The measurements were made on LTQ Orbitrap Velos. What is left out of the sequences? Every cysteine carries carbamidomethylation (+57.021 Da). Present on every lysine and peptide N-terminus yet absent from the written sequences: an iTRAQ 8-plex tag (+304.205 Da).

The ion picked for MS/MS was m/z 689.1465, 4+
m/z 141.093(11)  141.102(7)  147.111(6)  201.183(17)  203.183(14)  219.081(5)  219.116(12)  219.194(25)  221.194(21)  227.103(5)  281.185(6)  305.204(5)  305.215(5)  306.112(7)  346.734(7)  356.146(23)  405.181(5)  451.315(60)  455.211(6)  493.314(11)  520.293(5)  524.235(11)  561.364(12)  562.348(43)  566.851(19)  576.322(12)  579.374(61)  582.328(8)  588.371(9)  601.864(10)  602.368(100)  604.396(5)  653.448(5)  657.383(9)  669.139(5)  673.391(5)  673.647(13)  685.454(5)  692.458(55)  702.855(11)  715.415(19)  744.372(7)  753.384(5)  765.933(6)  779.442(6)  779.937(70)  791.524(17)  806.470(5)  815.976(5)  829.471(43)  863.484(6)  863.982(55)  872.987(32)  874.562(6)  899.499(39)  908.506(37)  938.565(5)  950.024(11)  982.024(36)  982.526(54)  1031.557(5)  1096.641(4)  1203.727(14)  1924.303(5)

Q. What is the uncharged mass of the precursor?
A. 2752.557 Da, which is the difference m/z − 1.00728 multiplied by 4.

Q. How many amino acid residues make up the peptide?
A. 16 residues.

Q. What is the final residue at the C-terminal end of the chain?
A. K (lysine).

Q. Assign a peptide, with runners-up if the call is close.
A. TFKFAPEEVSAM[+15.9949]VLQK
Probability: 99%

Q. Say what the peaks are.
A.
- b5++, 602.368
- b8++, 779.937
- y2, 579.374
- y1, 451.315
- y3, 692.458
- b10-H2O++, 863.982
- b12++ isotope, 982.526
- y2-NH3, 562.348
- b9++, 829.471
- b11-H2O++, 899.499
- b11++, 908.506
- b12++, 982.024
- b10++, 872.987
- int(PEE), 356.146
- b7++, 715.415
- b4++, 566.851
- y4, 791.524
- b5, 1203.727
- int(FA), 219.116
- y2-H2O, 561.364
- b3++, 493.314
- int(SAM[+15.9949]), 306.112
- y3++, 346.734
- int(PEEV), 455.211
- y5-CH4SO, 874.562
- int(VSAM[+15.9949]), 405.181
- cleaved tag, 305.215
- int(AM[+15.9949]), 219.081
- b13++, 1031.557
- int(PE), 227.103
- y5, 938.565